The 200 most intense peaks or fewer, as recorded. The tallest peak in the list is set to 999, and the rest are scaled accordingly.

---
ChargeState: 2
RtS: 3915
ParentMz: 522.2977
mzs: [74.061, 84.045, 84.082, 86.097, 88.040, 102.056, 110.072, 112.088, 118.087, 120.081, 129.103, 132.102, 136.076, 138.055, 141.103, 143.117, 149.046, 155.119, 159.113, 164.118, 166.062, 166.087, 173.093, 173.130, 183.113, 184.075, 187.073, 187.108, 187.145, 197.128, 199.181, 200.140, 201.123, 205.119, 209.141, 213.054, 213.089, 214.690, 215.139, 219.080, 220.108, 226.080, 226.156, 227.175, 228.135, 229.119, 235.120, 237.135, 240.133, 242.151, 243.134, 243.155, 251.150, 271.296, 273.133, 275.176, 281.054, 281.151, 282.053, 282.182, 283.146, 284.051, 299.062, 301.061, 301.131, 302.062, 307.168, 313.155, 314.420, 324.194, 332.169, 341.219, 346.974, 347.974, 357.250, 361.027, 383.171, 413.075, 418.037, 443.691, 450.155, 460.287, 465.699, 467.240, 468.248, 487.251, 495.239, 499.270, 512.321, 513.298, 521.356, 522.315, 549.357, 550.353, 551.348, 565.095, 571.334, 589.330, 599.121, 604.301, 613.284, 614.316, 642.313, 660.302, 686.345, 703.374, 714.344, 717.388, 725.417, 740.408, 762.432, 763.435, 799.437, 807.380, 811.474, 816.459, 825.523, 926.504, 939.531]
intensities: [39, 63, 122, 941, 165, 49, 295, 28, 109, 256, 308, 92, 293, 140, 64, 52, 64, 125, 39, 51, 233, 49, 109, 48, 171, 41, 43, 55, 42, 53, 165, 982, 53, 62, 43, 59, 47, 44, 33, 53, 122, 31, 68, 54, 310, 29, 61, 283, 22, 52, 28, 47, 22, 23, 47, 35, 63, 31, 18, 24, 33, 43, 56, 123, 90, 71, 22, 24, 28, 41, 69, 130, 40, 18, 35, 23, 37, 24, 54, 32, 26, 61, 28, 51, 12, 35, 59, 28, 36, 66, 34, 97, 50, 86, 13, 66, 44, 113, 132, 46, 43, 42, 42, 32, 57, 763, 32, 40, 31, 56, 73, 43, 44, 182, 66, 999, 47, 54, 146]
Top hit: NLLNERVSV 99%
Matched intensity: 44%
Bond coverage: 7 of 8
From protein: Tubulin-specific chaperone D (TBCD, Q9BTW9)
Annotation:
m/z 84.045: imm E-H2O
m/z 86.097: imm L/I
m/z 102.056: imm E
m/z 112.088: imm R-NH3
m/z 118.087: y1
m/z 187.108: y2-H2O
m/z 199.181: int(LL-CO)
m/z 200.140: a2
m/z 205.119: y2
m/z 227.175: int(LL)
m/z 228.135: b2
m/z 324.194: b3-NH3
m/z 341.219: b3
m/z 460.287: y4
m/z 513.298: precursor-H2O++
m/z 589.330: y5
m/z 686.345: y6-NH3
m/z 703.374: y6
m/z 740.408: b6
m/z 799.437: y7-NH3
m/z 816.459: y7
m/z 926.504: b8

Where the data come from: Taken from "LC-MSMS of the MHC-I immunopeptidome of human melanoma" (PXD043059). Source species: Homo sapiens. These peptides were analyzed without prior protease digestion. Acquisition instrument: orbitrap.